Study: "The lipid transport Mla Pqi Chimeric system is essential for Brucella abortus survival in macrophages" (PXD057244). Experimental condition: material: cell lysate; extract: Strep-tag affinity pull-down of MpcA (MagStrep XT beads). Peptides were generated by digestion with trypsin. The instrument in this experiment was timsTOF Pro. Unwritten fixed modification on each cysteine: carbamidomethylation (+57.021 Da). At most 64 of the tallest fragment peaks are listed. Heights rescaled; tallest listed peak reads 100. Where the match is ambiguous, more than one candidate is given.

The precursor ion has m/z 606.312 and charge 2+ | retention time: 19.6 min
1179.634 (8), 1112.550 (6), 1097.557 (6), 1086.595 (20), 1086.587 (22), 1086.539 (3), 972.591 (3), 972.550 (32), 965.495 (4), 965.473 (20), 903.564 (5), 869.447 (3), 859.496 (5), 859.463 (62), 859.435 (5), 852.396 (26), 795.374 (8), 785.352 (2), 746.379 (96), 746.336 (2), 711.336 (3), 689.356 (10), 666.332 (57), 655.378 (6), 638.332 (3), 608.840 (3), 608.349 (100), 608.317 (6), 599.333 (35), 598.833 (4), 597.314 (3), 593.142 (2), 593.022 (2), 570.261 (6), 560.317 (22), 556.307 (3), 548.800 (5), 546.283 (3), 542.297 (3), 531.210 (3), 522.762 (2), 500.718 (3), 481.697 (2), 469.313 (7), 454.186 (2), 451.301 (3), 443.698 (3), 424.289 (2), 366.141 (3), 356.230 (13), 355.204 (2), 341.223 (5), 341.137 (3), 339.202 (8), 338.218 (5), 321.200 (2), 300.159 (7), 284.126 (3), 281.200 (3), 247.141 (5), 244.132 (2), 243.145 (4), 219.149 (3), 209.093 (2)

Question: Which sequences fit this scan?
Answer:
1. VFIGEPGAEHR [99%]

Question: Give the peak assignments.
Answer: a2 = 219.15 | b2 = 247.14 | y6 = 666.33 | y7 = 795.37 | y8 = 852.40 | y9 = 965.47 | y10 = 1112.55

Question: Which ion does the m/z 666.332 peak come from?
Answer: Ion y6 is the peak at m/z 666.332: the last 6 residues (PGAEHR), charge 1+.